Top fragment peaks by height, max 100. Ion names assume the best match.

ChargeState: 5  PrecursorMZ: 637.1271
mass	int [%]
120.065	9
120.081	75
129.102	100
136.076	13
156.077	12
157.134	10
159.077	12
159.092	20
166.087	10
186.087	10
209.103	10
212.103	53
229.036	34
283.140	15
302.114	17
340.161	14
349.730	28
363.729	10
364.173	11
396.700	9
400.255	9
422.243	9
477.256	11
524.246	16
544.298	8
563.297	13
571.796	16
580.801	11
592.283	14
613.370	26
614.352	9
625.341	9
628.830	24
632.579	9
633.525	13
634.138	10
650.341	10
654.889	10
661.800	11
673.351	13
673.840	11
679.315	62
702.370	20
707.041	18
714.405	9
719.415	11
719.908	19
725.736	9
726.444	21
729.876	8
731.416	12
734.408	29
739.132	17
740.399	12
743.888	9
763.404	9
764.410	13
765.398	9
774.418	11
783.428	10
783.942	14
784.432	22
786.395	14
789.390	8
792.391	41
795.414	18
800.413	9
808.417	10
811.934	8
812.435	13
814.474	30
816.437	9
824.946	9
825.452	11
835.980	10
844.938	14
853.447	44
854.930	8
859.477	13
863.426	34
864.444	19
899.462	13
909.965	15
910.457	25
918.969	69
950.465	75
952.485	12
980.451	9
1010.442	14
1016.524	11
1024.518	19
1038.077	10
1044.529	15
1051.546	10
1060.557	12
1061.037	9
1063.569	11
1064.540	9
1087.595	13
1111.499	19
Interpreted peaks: y1 +H 156.077; y3 +HA 364.173; y4 +L 477.256; y5 +D 592.283; y6 +S 679.315; y6 2+ 340.161; y7 +L 792.391; y7 2+ 396.700; y8 +A 863.426; y9 +S 950.465; y10 +L 1063.569; y13 2+ +PNA 673.351; b2 2+ +KK 129.102; b6 613.370; b7 +L 726.444; b7 2+ 363.729; b16 2+ 853.447; b17 2+ +M 918.969; b19 2+ +PN 1024.518; y2-H2O 209.103; b16-NH3 2+ 844.938; b17-H2O 2+ 909.965; b17-NH3 2+ 910.457; p-H2O 5+ 633.525; int PNA 283.140
Proposed peptide: KKVADALTNAVAH[+57.0215]VDDMPNALSALSDLHAH
Probability: 0.40
Other possibilities: KKVADALTNAVAHVD[+57.0215]DMPNALSALSDLHAH (prob. 0.15); KKVADALTNAVAHVDD[+57.0215]MPNALSALSDLHAH (prob. 0.15)

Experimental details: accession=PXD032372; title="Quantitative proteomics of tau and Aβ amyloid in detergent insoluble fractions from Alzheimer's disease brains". organism=Homo sapiens. Recorded for this sample: material: frontal cortex; clinical group: Alzheimer's disease. Digest: Lys-N. The instrument was Orbitrap Eclipse, and the fragmentation method was HCD.